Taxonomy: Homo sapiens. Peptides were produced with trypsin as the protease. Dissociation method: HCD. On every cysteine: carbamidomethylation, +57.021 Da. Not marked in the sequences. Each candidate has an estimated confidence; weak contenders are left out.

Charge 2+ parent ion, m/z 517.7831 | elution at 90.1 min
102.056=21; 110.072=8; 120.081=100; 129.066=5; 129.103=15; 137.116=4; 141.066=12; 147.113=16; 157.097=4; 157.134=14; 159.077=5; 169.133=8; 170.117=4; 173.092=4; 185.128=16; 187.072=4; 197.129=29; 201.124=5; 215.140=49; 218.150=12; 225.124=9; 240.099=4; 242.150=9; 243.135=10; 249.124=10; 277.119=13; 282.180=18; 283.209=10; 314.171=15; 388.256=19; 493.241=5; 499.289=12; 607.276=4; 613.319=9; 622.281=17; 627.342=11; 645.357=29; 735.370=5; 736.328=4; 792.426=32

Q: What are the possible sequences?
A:
1. ELFEQGLAK	0.90

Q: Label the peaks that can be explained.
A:
  102.056 a1
  120.081 Imm-F
  129.103 y1-H2O
  147.113 y1
  157.134 LA-CO internal
  185.128 LA internal
  201.124 y2-NH3
  215.140 a2
  218.150 y2
  225.124 b2-H2O
  242.150 GLA internal
  243.135 b2
  249.124 FE-CO internal
  277.119 FE internal
  388.256 y4
  499.289 y5-NH3
  627.342 y6-H2O
  645.357 y6
  792.426 y7

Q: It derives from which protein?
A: Deubiquitinase MYSM1 (MYSM1, Q5VVJ2), residues 127 to 135.

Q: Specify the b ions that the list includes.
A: b2.